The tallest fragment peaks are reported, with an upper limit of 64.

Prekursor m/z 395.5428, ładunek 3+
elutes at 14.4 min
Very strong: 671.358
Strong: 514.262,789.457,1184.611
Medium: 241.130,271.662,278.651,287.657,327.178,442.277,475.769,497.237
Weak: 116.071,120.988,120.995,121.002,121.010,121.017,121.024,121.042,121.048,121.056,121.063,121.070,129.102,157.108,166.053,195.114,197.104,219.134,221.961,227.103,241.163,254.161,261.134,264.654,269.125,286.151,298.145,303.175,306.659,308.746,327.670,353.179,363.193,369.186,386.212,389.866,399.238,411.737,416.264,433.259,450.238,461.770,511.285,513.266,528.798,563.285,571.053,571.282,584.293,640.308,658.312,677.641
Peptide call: REIDERNRP
Est. probability: 99%
Modified residues: none
Formula: C47H81N19O17
Calculated monoisotopic mass: 1183.6058 Da
Mass error: +0.7 ppm
Protein's organism: Homo sapiens
Order not shown by the fragments: R1-E2, N7-R8
Matched peaks:
116.071  y1
254.161  y2-18
269.125  b2-17
271.662  y4^2
286.151  b2
327.178  y5-18^2
327.670  y5-17^2
369.186  y3-17
386.212  y3
389.866  p-17^3
399.238  b3
450.238  y7^2
497.237  b4-17
514.262  b4
671.358  y5
1184.611  p

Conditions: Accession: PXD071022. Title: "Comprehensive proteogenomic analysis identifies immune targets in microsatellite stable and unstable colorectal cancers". The sample comes from Homo sapiens. Recorded for this sample: material: primary tumor tissue (colon); clinical group: colorectal adenocarcinoma; extract: HLA class I peptides (W6/32 immunoprecipitation). Protease digestion: not performed. Data were collected on Orbitrap Ascend.